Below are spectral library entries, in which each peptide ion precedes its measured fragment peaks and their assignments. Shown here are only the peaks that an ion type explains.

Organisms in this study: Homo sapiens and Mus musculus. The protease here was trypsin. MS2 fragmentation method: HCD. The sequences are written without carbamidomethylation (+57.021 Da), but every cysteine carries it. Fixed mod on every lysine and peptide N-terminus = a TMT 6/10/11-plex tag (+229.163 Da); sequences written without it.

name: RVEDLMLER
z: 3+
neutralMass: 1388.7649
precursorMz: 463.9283
masses: [112.087,158.092,175.119,193.639,217.136,230.170,243.134,245.132,287.135,304.161,307.694,365.208,400.218,417.245,421.750,468.312,487.270,543.812,548.284,597.354,608.330,661.368,712.380,729.406,776.393,825.465,842.488,905.437,945.536,973.526,1004.501]
heights: [0.05,0.10,0.65,0.12,0.09,0.06,0.07,0.06,0.08,0.12,0.24,1.00,0.06,0.35,0.35,0.19,0.41,0.11,0.39,0.11,0.12,0.35,0.39,0.12,0.10,0.07,0.10,0.04,0.05,0.12,0.04]
ann: ["imm(R-NH3)","y(1)-NH3","y(1)","b(1)^2","internal-LM-CO","cleaved tag","internal-LE","internal-LM","y(2)-NH3","y(2)","b(3)^2","b(4)^2","y(3)-NH3","y(3)","b(5)^2","b(2)-NH3","b(6)^2","b(7)^2","y(4)","b(3)-NH3","b(8)^2","y(5)","b(4)-NH3","b(4)","y(6)","b(5)-NH3","b(5)","y(7)","a(6)","b(6)","y(8)"]
Estimated confidence: confident, 99%

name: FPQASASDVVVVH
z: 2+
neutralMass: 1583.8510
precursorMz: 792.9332
masses: [110.071,156.076,171.149,199.143,226.118,230.170,237.134,255.145,256.093,274.103,297.156,349.244,354.214,361.136,377.239,384.186,453.281,455.228,602.349,645.390,673.387,742.408,760.418,831.455,918.486,1015.504,1033.514,1104.587,1132.581,1208.627,1231.650,1330.718,1429.777]
heights: [0.21,1.00,0.03,0.04,0.05,0.38,0.09,0.33,0.03,0.02,0.06,0.12,0.10,0.04,0.32,0.03,0.03,0.03,0.16,0.03,0.23,0.06,0.16,0.09,0.05,0.02,0.77,0.04,0.41,0.02,0.34,0.15,0.04]
ann: ["imm(H)","y(1)","internal-VV-CO","internal-VV","internal-PQ","cleaved tag","y(2)-H2O","y(2)","internal-ASD-H2O","internal-ASD","internal-PQA","a(1)","y(3)","internal-SASD","b(1)","internal-PQAS","y(4)","internal-PQASA","b(3)","a(4)","b(4)","b(5)-H2O","b(5)","b(6)","b(7)","b(8)-H2O","b(8)","a(9)","b(9)","y(12)","b(10)","b(11)","b(12)"]
Estimated confidence: confident, 99%

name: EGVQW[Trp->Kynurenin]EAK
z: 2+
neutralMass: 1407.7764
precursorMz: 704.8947
masses: [230.170,331.218,359.212,376.276,416.236,447.313,487.309,515.305,576.356,643.360,695.886,696.372,749.401,766.428,833.440,894.489,962.481,1033.515]
heights: [1.00,0.13,0.15,0.33,0.09,0.19,0.10,0.10,0.08,0.11,0.07,0.11,0.08,0.11,0.09,0.07,0.11,0.12]
ann: ["cleaved tag","a(1)","b(1)","y(1)","b(2)","y(2)","a(3)","b(3)","y(3)","b(4)","precursor-H2O^2","precursor-NH3^2","y(4)-NH3","y(4)","b(5)","y(5)","b(6)","b(7)"]
Estimated confidence: probable, 90%